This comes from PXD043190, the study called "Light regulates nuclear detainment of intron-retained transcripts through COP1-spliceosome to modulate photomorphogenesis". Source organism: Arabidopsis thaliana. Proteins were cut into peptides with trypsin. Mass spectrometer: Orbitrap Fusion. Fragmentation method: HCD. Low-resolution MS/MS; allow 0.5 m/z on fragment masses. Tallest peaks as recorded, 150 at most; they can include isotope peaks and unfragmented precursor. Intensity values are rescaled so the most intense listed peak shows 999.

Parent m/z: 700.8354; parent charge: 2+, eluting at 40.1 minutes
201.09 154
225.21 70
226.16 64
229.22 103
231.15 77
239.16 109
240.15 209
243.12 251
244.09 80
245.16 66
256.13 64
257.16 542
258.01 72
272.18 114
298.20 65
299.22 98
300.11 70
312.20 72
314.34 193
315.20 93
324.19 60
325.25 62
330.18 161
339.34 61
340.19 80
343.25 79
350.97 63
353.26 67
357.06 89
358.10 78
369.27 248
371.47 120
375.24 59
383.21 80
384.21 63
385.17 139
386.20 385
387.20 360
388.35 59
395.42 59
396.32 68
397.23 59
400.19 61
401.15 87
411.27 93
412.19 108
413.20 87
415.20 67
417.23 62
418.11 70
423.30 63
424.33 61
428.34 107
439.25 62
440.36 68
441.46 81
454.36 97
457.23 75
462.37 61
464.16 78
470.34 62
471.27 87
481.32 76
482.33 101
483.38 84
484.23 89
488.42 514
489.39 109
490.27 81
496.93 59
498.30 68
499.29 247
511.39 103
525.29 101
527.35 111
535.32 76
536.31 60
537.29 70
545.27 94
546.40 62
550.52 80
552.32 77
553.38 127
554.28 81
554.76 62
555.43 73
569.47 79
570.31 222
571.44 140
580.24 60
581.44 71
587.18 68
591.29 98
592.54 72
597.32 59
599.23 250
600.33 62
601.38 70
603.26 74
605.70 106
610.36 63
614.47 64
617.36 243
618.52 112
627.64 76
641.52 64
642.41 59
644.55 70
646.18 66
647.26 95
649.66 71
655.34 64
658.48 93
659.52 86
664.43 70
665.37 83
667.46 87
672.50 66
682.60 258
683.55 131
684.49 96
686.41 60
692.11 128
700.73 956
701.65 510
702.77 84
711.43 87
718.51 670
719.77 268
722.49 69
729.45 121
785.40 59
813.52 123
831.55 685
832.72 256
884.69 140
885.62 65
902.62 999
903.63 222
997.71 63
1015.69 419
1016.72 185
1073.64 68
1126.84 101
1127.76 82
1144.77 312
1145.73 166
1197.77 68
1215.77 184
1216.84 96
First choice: NAAELALTETGSSH
Est. probability: 0.99
Mass error: -1.2 ppm | Explained intensity: 43% | Specificity: one end was not made by the enzyme | Order not shown by the fragments: N1-A2, T10-G11, S13-H14
Peak assignments:
902.62: y9
831.55: y8
718.51: y7
257.16: b3
488.42: y5
1015.69: y10
386.20: b4
1144.77: y11
832.72: y8 13C
243.12: y2
369.27: b4-17 or y4-18
499.29: b5
617.36: y6
903.63: y9 13C
570.31: b6
240.15: b3-17
1016.72: y10 13C
1215.77: y12
1145.73: y11 13C
330.18: y3
692.11: precursor-18^2+
553.38: b6-17
813.52: y8-18
618.52: y6 13C
489.39: y5 13C
239.16: b3-18
229.22: a3
482.33: b5-17
1216.84: y12 13C
552.32: b6-18
481.32: b5-18
225.21: y2-18
1197.77: y12-18
470.34: y5-18